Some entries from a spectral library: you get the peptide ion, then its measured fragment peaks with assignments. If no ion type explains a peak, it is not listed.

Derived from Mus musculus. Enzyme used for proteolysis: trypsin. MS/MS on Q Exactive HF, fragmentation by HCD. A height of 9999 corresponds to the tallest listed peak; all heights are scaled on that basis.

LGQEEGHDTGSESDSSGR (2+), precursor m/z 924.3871
1291.516 (2876) y13
1235.497 (2463) y12 isotope
1234.495 (2052) y12
1098.438 (5942) y11 isotope
1097.436 (5781) y11
982.409 (6816) y10
881.361 (4108) y9
867.368 (1684) b8 isotope
866.365 (1632) b8
824.339 (1564) y8
751.338 (1730) b7
737.308 (1163) y7
723.343 (1669) a7
608.264 (3271) y6
521.232 (942) y5
428.215 (859) b4
406.205 (9999) y4
319.173 (1071) y3
315.130 (1056) int. GQE
299.172 (2226) b3
258.109 (1072) int. QE
253.093 (999) int. HD
232.141 (1089) y2
195.088 (1168) int. GH
186.088 (1629) int. GQ
175.119 (1346) y1
171.113 (863) b2
158.093 (919) y1-NH3
110.072 (2079) imm(H)
Confidence: 99%

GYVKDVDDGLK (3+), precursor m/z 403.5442
761.369 (995) y7
547.273 (382) y5
432.245 (476) y4
317.218 (817) y3
193.097 (2829) a2
147.113 (1369) y1
136.076 (9999) imm(Y)
130.087 (1349) y1-NH3
129.103 (3930) y1-H2O
Confidence: 99%

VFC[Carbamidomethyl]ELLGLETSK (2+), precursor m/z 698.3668
989.552 (914) y9
860.511 (1758) y8
747.427 (2612) y7
634.341 (4875) y6
577.320 (840) y5
464.236 (1748) y4
446.226 (917) y4-H2O
437.150 (1266) int. FC[Carbamidomethyl]E
407.176 (951) b3
403.165 (2976) int. C[Carbamidomethyl]EL
335.193 (2793) y3
308.107 (995) int. FC[Carbamidomethyl]
290.081 (3178) int. C[Carbamidomethyl]E
262.086 (1440) int. C[Carbamidomethyl]E-CO
247.144 (1484) b2
243.134 (1059) int. EL
234.145 (1763) y2
219.150 (5297) a2
171.113 (813) int. LG
147.113 (1506) y1
143.118 (1153) int. LG-CO
133.043 (2925) imm(C(cam))
130.087 (995) y1-NH3
129.103 (3174) y1-H2O
120.081 (9999) imm(F)
Confidence: 99%

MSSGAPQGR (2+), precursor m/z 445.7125
759.376 (8201) y8
672.344 (8033) y7
585.312 (4161) y6
528.289 (1632) y5
457.252 (9999) y4
440.226 (3086) y4-NH3
229.130 (1846) y4++
226.119 (2363) int. PQ
219.080 (1578) b2
191.085 (3644) a2
175.119 (8374) y1
158.093 (2324) y1-NH3
129.066 (1827) int. GA
Confidence: 99%

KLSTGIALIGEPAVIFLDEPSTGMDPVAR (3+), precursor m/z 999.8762
1387.652 (596) y13
1350.802 (992) b14
1274.569 (1698) y12
1251.732 (815) b13
1159.543 (1138) y11
1141.531 (576) y11-H2O
1083.644 (2047) b11
1030.501 (5644) y10
933.447 (807) y9
897.580 (1449) b9
846.417 (660) y8
784.495 (1066) b8
745.369 (1000) y7
671.410 (576) b7
600.374 (599) b6
557.306 (520) y5
442.278 (9999) y4
425.252 (453) y4-NH3
381.251 (436) int. PAVI
376.187 (649) int. FLD
284.124 (410) int. GEP
268.166 (1737) int. PAV
261.160 (727) int. IF
246.157 (431) y2
245.077 (521) int. DE
233.165 (846) int. IF-CO
227.103 (488) int. EP
201.124 (400) int. LS
175.119 (1493) y1
171.113 (399) int. GI
169.097 (1517) int. PA
141.102 (521) int. PA-CO
120.081 (2054) imm(F)
Confidence: 99%